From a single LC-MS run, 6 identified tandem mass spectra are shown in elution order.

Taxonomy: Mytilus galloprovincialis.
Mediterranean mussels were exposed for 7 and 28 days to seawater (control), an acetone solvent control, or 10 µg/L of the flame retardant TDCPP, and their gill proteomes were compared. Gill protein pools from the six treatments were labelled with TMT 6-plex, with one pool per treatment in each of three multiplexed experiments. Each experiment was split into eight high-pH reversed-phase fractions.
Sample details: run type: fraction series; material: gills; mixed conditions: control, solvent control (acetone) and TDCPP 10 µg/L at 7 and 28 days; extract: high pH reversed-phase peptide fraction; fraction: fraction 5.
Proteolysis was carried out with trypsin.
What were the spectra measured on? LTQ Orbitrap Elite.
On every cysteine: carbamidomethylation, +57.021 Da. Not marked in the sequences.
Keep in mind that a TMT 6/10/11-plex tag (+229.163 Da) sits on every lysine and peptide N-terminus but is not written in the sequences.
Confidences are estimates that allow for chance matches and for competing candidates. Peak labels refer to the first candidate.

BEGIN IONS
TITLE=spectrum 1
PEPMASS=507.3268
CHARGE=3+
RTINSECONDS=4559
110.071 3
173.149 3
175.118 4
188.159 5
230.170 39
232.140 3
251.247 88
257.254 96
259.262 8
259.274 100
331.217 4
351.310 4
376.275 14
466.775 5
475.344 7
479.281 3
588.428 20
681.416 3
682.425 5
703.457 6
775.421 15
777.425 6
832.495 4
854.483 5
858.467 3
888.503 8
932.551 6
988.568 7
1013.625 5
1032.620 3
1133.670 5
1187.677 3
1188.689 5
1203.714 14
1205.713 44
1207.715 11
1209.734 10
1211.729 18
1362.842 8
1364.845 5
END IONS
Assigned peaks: 376.275 (y1 +K), 475.344 (y2 +V), 588.428 (y3 +L), 703.457 (y4 +D), 832.495 (y5 +E), 331.217 (b1 +T), 932.551 (b4 +KED), 466.775 (b4^2), 230.170 (whole tag)
Best candidate: TKEDLVK 0.90

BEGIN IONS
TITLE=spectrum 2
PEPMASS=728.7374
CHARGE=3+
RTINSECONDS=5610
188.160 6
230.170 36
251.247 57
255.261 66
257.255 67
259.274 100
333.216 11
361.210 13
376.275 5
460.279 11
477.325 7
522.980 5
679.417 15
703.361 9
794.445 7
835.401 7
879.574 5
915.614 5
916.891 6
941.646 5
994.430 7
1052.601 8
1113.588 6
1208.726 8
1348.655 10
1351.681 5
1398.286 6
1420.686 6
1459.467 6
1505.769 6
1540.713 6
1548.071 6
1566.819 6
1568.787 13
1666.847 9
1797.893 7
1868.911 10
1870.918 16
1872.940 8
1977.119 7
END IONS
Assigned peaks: 376.275 (y1 +K), 477.325 (y2 +T), 679.417 (y4 +TT), 794.445 (y5 +D), 1208.726 (y7 +GK), 361.210 (b1 +M), 460.279 (b2 +V), 703.361 (b4 +QD), 1505.769 (b9), 333.216 (a1), 230.170 (whole tag)
Best candidate: MVQDCIGKDTTTK 0.99

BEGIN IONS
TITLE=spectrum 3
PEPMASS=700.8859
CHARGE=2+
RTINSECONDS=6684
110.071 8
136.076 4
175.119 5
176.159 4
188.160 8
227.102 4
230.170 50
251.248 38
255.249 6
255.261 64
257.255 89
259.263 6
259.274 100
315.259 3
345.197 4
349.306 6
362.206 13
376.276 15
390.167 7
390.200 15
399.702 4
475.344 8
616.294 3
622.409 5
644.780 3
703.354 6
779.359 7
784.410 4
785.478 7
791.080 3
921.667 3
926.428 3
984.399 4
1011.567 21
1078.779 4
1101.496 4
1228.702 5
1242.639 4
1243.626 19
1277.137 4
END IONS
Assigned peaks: 376.276 (y1 +K), 475.344 (y2 +V), 622.409 (y3 +F), 785.478 (y4 +Y), 1011.567 (y6 +PE), 390.200 (b1 +C), 616.294 (b3 +PE), 779.359 (b4 +Y), 926.428 (b5 +F), 362.206 (a1), 136.076 (Y immonium), 230.170 (whole tag)
Best candidate: CPEYFVK 0.98

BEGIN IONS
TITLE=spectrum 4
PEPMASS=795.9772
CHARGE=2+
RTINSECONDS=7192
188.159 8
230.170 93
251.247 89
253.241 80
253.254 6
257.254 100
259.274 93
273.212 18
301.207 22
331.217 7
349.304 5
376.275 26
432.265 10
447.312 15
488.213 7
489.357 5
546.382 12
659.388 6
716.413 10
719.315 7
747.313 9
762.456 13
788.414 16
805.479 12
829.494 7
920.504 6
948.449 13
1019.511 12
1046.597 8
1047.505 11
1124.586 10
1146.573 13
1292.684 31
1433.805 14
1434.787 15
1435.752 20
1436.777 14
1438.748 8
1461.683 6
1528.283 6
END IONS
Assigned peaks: 376.275 (y1 +K), 489.357 (y2 +L), 762.456 (y5 +GSE), 1046.597 (y8 +NGL), 331.217 (b1 +T), 432.265 (b2 +T), 659.388 (b4 +IN), 716.413 (b5 +G), 829.494 (b6 +L), 230.170 (whole tag)
Best candidate: TTINGLGSELK 0.90
Probable co-eluting peptide: APAGFDCVVAK, 2+, precursor 796.95. Ions: 447.312 (y2), 546.382 (y3), 788.414 (b6), 805.479 (y5), 920.504 (y6), 1047.505 (b8), 1124.586 (y8), 1146.573 (b9), 1292.684 (y10)

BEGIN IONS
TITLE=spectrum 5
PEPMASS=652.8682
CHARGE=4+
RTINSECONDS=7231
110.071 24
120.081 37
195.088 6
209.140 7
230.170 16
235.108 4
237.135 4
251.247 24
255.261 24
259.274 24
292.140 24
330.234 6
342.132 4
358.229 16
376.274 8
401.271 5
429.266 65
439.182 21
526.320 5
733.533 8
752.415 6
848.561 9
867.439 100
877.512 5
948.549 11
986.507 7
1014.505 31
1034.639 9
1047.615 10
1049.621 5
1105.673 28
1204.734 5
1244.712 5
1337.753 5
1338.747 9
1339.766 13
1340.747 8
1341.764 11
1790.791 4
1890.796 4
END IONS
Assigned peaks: 376.274 (y1 +K), 733.533 (y2 +K), 848.561 (y3 +D), 1034.639 (y4 +W), 1105.673 (y5 +A), 1204.734 (y6 +V), 358.229 (b1 +Q), 429.266 (b2 +A), 526.320 (b3 +P), 752.415 (b5 +PE), 867.439 (b6 +D), 1014.505 (b7 +F), 330.234 (a1), 401.271 (a2), 986.507 (a7), 195.088 (internal GH), 209.140 (internal HV-CO), 237.135 (internal HV), 292.140 (internal PGH), 342.132 (internal PED), 439.182 (internal PPED), 110.071 (H immonium), 120.081 (F immonium), 230.170 (whole tag)
Best candidate: QAPPEDFVPGHVAWDKK 0.99

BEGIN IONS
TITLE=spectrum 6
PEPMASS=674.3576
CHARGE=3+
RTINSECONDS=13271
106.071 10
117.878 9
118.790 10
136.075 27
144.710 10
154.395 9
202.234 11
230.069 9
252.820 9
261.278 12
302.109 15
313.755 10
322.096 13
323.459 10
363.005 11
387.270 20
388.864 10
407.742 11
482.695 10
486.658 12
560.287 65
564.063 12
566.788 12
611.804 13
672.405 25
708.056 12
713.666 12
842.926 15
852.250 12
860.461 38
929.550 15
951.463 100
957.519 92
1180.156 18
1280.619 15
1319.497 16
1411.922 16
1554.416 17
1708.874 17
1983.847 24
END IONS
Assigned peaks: 387.270 (y3 +VLR), 672.405 (y6 +VAD), 860.461 (y8 +GM), 957.519 (y9 +P), 560.287 (b3 +NTD), 951.463 (b6 +LYD), 136.075 (Y immonium)
Best candidate: NTDLYDLPGMVADVLR 0.90